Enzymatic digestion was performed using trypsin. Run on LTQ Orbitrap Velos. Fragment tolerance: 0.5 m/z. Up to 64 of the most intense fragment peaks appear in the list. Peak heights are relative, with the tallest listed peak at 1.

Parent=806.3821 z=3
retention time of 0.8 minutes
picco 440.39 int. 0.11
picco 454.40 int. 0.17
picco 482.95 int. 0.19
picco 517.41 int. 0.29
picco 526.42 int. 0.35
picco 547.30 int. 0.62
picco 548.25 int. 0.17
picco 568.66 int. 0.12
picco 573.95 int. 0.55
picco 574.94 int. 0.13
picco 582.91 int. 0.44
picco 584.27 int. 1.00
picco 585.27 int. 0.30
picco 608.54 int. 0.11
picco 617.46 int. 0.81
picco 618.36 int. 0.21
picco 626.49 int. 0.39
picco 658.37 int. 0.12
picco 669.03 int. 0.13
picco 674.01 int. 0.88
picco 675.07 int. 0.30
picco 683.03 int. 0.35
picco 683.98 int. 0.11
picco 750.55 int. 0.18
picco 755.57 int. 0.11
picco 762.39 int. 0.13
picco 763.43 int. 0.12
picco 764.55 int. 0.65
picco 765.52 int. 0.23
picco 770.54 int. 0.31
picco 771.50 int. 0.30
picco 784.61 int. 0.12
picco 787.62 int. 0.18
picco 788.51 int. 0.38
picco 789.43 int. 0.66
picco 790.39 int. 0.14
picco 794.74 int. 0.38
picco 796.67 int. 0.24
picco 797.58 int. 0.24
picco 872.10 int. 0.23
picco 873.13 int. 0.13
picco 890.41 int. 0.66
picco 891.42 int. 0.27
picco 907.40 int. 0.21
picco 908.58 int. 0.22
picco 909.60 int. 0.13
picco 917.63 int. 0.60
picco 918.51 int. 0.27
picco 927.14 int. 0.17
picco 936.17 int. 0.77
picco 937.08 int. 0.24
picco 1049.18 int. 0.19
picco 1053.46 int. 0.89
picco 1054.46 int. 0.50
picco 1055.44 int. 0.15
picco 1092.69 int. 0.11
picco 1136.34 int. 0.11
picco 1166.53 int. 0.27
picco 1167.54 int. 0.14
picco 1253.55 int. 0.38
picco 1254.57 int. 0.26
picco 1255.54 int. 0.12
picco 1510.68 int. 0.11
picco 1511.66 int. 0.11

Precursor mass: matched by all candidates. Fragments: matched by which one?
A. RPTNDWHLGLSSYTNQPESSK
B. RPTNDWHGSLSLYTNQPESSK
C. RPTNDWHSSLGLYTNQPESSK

B, which is RPTNDWHGSLSLYTNQPESSK. The counts of b and y ions that match are 19 for A, 26 for B and 22 for C.

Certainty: secure
Matched peaks: 547.30 y5; 789.43 y7; 890.41 y8; 1053.46 y9; 1166.53 y10; 1253.55 y11; 1510.68 y14; 917.63 y16(2+); 584.27 b5; 907.40 b7; 454.40 b7(2+); 482.95 b8(2+); 526.42 b9(2+); 582.91 b10(2+); 626.49 b11(2+); 683.03 b12(2+); 764.55 b13(2+); 872.10 b15(2+); 936.17 b16(2+); 1049.18 b18(2+); 1092.69 b19(2+); 1136.34 b20(2+); 908.58 y16-H2O(2+); 573.95 b10-H2O(2+); 617.46 b11-H2O(2+); 674.01 b12-H2O(2+); 927.14 b16-H2O(2+); 755.57 b13-H2O(2+) or y14(2+); 548.25 y5+i; 585.27 b5+i; 790.39 y7+i; 891.42 y8+i; 1054.46 y9+i; 1167.54 y10+i; 1254.57 y11+i; 1511.66 y14+i